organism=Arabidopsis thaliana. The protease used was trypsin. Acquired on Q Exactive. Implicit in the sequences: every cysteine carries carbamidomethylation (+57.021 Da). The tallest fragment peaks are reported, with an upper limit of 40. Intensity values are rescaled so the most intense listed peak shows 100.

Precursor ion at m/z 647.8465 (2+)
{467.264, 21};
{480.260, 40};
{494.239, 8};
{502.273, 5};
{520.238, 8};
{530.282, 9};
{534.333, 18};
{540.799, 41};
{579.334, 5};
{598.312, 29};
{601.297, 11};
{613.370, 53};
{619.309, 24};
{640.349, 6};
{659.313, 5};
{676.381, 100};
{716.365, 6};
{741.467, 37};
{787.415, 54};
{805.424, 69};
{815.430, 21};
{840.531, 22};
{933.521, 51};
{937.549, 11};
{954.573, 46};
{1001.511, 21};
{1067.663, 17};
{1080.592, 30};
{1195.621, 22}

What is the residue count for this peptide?
It has 10 residues.

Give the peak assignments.
480.260 is y(3) +WFK | 579.334 is y(4) +V | 676.381 is y(5) +P | 805.424 is y(6) +E | 933.521 is y(7) +K | 467.264 is y(7)++ | 1080.592 is y(8) +F | 540.799 is y(8)++ | 1195.621 is y(9) +D | 598.312 is y(9)++ | 619.309 is b(5) | 716.365 is b(6) +P | 815.430 is b(7) +V | 1001.511 is b(8) +W | 787.415 is y(6)-H2O | 601.297 is b(5)-H2O | 520.238 is internal DFKE

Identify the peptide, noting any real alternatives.
VDFKEPVWFK, firm
Probable co-eluting peptide: DIINVKPLIDR/2 at m/z 648.39, with 613.370 is y(5) | 741.467 is y(6) | 840.531 is y(7) | 954.573 is y(8) | 1067.663 is y(9)